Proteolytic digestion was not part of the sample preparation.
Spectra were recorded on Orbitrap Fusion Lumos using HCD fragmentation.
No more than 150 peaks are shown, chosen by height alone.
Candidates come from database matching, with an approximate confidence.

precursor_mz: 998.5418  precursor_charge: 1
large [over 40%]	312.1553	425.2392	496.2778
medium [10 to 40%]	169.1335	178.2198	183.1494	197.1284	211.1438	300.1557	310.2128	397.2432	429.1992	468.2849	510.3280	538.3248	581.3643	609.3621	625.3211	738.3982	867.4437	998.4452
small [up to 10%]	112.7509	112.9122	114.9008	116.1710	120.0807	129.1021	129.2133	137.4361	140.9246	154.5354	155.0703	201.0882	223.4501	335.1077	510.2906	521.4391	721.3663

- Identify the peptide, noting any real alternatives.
  1) LPVDLAEEL | very high

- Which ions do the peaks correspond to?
  211.1438,b(2)
310.2128,b(3)
425.2392,b(4)
538.3248,b(5)
609.3621,b(6)
738.3982,b(7)
867.4437,b(8)
183.1494,a(2)
397.2432,a(4)
510.3280,a(5)
581.3643,a(6)
300.1557,internal-DLA
312.1553,internal-PVD
429.1992,internal-DLAE
496.2778,internal-PVDLA
625.3211,internal-PVDLAE

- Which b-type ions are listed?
  b2, b3, b4, b5, b6, b7 and b8.

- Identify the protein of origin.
  Cyclin-dependent kinase inhibitor 2A (CDKN2A, P42771), residues 113 to 121.